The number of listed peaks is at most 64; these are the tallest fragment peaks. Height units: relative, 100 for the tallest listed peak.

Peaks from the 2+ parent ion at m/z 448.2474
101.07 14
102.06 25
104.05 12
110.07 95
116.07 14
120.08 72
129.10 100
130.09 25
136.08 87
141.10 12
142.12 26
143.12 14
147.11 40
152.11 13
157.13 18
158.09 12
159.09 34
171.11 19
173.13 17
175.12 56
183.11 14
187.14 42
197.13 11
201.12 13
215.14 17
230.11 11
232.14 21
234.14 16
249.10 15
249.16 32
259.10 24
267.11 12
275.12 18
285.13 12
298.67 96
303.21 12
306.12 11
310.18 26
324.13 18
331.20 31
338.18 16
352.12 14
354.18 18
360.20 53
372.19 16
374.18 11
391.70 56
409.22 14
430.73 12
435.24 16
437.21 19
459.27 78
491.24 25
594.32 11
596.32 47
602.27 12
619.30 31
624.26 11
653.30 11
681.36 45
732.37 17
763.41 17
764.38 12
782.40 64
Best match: LTSGNLYK
Assignment confidence: very high
Molecular formula: C40H66N10O13; Monoisotopic mass: 894.4811 Da; Mass error: -0.9 ppm; Intensity explained: 28%; Bond coverage: 5 of 7; From protein: Uncharacterized protein (DPMN_034444, A0A9D4M7J5); Protein positions: 179-186; Neutral mass: 894.480 Da; Residues the ladder does not order: G4-L6
Annotation:
y1-H2O 129.10
y1-NH3 130.09
imm Y 136.08
y1 147.11
a2 187.14
b2-H2O 197.13
b2 215.14
SGN internal 259.10
y2 310.18
SGNL internal 372.19
y5 594.32
y6 681.36
y7 782.40

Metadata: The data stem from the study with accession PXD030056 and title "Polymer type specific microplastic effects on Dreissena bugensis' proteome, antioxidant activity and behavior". The biological material was derived from Dreissena rostriformis bugensis. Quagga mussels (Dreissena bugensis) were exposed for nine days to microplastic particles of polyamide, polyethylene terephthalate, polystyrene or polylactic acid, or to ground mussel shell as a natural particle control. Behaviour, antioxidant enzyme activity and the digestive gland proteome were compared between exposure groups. Sample details: material: digestive gland. Proteolysis: trypsin. The peptides were measured on Q Exactive HF-X.